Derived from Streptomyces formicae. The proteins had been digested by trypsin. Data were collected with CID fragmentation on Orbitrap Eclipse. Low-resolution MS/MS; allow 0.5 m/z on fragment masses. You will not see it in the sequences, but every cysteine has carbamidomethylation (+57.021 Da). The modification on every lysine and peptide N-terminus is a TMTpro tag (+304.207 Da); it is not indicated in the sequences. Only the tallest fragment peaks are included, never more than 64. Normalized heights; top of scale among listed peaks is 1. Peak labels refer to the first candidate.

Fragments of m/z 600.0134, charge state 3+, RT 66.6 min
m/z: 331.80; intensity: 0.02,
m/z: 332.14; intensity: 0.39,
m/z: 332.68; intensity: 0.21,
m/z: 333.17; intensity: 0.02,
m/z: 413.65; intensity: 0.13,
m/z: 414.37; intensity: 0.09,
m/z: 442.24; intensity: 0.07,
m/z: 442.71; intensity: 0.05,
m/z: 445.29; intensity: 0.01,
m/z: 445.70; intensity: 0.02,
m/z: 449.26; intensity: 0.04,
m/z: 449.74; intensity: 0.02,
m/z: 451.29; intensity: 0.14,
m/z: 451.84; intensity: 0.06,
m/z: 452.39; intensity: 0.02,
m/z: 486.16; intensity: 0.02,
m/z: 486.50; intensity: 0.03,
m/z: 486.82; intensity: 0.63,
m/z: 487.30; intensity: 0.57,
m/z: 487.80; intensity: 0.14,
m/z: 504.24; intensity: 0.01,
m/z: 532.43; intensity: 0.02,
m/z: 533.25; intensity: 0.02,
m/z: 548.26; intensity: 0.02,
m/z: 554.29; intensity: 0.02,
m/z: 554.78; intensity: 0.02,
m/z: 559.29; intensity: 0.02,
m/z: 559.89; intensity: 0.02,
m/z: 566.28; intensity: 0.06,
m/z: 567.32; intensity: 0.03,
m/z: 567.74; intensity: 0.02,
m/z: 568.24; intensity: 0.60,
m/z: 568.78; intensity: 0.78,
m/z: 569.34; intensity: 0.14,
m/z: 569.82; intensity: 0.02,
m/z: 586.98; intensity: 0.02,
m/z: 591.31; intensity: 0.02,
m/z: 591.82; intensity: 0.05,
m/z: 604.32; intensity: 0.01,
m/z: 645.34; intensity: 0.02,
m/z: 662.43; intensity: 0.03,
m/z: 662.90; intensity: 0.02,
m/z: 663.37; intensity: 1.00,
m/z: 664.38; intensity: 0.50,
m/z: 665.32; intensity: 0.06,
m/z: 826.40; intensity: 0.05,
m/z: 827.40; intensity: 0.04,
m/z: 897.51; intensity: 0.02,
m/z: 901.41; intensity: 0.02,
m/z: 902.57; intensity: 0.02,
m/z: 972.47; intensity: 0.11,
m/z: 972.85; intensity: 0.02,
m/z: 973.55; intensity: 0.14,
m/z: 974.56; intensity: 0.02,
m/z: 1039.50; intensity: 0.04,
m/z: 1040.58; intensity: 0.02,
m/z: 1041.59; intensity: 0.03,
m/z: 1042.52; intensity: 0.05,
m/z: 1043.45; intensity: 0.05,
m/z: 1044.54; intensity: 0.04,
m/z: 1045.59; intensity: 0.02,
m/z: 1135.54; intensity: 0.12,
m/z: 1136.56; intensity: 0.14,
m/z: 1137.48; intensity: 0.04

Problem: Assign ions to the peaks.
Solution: 332.14 is y3²⁺, 413.65 is y4²⁺, 442.24 is b6-H2O²⁺, 449.26 is y5²⁺, 451.29 is y1, 486.82 is b7²⁺, 533.25 is b2, 566.28 is y2, 567.32 is y2 13C, 568.78 is b8²⁺, 663.37 is y3, 664.38 is y3 13C, 826.40 is y4, 901.41 is b6, 972.47 is b7, 1135.54 is b8

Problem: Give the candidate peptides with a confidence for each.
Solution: DIAPTVAYPDK
Reliability: confident
Alternative assignments: none

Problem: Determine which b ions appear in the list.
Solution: b2, b6, b7 and b8.

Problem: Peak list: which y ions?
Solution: y1, y2, y3, y4 and y5.